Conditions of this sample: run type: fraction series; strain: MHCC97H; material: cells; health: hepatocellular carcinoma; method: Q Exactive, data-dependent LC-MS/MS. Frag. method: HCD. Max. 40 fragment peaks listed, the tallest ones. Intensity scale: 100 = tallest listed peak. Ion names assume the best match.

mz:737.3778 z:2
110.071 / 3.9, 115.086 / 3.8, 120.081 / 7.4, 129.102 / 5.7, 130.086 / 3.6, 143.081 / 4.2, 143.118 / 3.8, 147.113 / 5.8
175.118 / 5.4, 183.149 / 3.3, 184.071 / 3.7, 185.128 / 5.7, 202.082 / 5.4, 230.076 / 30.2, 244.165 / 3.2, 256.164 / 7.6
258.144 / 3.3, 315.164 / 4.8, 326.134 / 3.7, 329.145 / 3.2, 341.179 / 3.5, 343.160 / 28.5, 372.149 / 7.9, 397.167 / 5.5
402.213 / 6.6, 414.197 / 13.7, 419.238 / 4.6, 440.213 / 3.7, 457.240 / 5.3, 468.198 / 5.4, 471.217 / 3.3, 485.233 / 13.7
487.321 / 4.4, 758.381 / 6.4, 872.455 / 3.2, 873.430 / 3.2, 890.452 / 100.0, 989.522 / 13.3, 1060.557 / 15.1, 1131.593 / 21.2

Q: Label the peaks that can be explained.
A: y1 +R 175.118; y3 +PF 419.238; y8 890.452; y9 +V 989.522; y10 +A 1060.557; y11 +A 1131.593; b2 +ND 230.076; b3 +I 343.160; b4 +A 414.197; b5 +A 485.233; y3-NH3 402.213; y8-NH3 873.430; b3-NH3 326.134; b4-NH3 397.167; a2 202.082; a3 315.164; a5 457.240; int AA-CO 115.086; int AA 143.081; int IA 185.128; int IAA 256.164; int PATA 341.179; Imm-F 120.081

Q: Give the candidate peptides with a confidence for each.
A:
1. NDIAAVPATAMPFR: almost certain

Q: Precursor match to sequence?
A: m/z (calc) = 737.3796; error = -2.4 ppm.

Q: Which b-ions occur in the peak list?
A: b2, b3, b4 and b5.

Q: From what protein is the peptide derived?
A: Fatty acid synthase (FASN, P49327), residues 455 to 468.